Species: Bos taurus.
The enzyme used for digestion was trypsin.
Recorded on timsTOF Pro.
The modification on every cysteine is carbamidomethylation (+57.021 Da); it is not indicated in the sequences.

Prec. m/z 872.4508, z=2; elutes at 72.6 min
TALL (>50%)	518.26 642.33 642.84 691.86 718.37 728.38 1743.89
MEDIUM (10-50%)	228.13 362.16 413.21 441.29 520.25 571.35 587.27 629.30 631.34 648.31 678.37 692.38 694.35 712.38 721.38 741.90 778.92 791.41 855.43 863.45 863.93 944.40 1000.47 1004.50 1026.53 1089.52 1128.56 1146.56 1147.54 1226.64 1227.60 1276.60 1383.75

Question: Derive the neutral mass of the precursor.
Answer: 1742.887 Da, the result of (m/z minus 1.00728) times 2.

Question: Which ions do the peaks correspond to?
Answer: 362.16 is y5 | 518.26 is y7 +GV | 631.34 is y8 +L | 718.37 is y9 +S | 855.43 is y10 +H | 1089.52 is y12 +SF | 1146.56 is y13 +G | 1026.53 is b9 | 1226.64 is b11 +SL | 642.33 is b12^2+ +G | 691.86 is b13^2+ +V | 791.41 is b16^2+ +AGA | 1128.56 is y13-H2O | 629.30 is y14-H2O^2+ | 863.45 is parent-H2O^2+ | 863.93 is parent-NH3^2+ | 1743.89 is parent | 228.13 is internal GVA | 642.84 is b12^2+ 13C

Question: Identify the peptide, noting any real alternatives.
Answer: LLLEEGSFHSLGVAGAGS, near certain